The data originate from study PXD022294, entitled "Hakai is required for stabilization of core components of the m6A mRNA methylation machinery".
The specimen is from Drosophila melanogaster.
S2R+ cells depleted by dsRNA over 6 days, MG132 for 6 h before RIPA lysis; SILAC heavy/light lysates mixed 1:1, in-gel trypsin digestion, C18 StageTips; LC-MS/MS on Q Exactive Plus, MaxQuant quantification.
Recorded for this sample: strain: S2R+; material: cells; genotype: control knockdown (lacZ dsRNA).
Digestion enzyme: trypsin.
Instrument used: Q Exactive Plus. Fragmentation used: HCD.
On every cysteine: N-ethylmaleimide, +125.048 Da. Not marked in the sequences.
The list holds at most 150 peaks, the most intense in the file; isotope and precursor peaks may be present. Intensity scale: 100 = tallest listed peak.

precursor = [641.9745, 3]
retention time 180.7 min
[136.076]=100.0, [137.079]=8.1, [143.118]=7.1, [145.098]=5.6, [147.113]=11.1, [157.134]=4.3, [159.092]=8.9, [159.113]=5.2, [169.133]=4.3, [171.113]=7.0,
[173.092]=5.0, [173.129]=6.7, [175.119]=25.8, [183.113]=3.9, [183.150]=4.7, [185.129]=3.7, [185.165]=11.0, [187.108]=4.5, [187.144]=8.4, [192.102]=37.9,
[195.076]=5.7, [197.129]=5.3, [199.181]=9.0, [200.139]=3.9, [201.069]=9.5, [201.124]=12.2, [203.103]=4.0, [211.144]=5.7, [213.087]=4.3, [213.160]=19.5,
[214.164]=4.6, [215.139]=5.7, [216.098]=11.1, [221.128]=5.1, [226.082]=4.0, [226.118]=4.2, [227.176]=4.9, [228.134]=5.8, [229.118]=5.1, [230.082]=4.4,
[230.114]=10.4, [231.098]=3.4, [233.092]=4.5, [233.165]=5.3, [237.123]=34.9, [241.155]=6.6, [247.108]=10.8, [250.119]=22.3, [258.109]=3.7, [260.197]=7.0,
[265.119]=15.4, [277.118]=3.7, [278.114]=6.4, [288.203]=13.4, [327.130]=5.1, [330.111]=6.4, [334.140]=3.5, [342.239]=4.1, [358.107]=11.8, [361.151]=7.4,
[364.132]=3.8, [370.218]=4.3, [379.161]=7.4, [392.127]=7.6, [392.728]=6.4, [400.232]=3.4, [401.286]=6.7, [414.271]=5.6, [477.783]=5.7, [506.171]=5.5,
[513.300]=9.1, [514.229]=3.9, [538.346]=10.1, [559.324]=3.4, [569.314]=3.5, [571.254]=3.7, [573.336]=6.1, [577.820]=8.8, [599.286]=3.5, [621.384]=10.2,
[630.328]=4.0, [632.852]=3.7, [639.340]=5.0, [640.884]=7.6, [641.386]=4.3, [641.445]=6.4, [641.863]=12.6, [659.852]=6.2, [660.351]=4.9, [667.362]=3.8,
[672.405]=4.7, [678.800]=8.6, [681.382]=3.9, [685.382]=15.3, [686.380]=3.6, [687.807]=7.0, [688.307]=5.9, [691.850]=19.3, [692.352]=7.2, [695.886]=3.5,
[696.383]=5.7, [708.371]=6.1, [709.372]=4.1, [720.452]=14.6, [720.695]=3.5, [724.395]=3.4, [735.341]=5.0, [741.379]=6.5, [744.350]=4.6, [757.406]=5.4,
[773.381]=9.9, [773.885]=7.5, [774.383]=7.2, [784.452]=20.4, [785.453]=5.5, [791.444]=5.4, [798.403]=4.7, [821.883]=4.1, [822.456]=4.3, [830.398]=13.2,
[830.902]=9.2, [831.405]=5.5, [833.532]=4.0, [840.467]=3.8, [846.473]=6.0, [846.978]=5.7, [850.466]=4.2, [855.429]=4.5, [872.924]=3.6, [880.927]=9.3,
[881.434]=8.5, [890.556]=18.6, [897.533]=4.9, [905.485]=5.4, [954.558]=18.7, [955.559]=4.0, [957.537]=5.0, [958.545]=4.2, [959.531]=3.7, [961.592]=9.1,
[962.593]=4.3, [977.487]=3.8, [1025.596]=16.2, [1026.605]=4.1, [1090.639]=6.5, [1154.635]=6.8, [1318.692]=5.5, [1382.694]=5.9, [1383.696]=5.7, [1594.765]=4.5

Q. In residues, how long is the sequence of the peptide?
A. Its length is 15 residues.

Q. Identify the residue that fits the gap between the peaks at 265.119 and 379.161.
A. Observed 114.042, residue mass 114.043, matched to asparagine (N).

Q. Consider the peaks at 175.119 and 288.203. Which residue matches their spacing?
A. For a gap of 113.084, the match is leucine or isoleucine (L/I), with residue mass 113.084.

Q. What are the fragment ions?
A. y1 +R at 175.119, y2 +L at 288.203, y3 +L at 401.286, y4 +H at 538.346, y5 +M[Oxidation] at 685.382, y6 +V at 784.452, y6 2+ at 392.728, y7 +I at 897.533, y8 +G at 954.558, y8 2+ at 477.783, y9 +A at 1025.596, y9 2+ at 513.300, y10 +E at 1154.635, y10 2+ at 577.820, y11 +C at 1382.694, y11 2+ at 691.850, y12 2+ +Y at 773.381, y13 2+ +N at 830.398, y14 2+ +T at 880.927, b2 +YT at 265.119, b3 +N at 379.161, y5-CH4SO at 621.384, y6-CH4SO at 720.452, y7-CH4SO at 833.532, y8-CH4SO at 890.556, y9-CH4SO at 961.592, y10-CH4SO at 1090.639, y10-NH3 2+ at 569.314, y11-CH4SO at 1318.692, y11-CH4SO 2+ at 659.852, y12-CH4SO 2+ at 741.379, y13-CH4SO 2+ at 798.403, y13-NH3 2+ at 821.883, b2-H2O at 247.108, b3-H2O at 361.151, a2 at 237.123, GI-CO internal at 143.118, GI internal at 171.113, IV-CO internal at 185.165, LL-CO internal at 199.181, IV internal at 213.160, TN internal at 216.098, LL internal at 227.176, NY-CO internal at 250.119, EAG internal at 258.109, NY internal at 278.114, CE-CO internal at 330.111, CE internal at 358.107, YC-CO internal at 364.132, YC internal at 392.127, NYC internal at 506.171, Y immonium at 136.076, Y immonium 13C at 137.079, IV internal 13C at 214.164, y11-CH4SO 2+ 13C at 660.351, y5 13C at 686.380, y11 2+ 13C at 692.352, y12 2+ 13C at 773.885, y12 2+ 13C2 at 774.383, y6 13C at 785.453, y13 2+ 13C at 830.902, y13 2+ 13C2 at 831.405, y14 2+ 13C at 881.434, y8 13C at 955.559, y9-CH4SO 13C at 962.593, y9 13C at 1026.605, y11 13C at 1383.696

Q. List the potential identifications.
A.
- YTNYCEAGIVM[Oxidation]HLLR | near certain, 99%

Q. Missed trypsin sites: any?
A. The peptide contains none.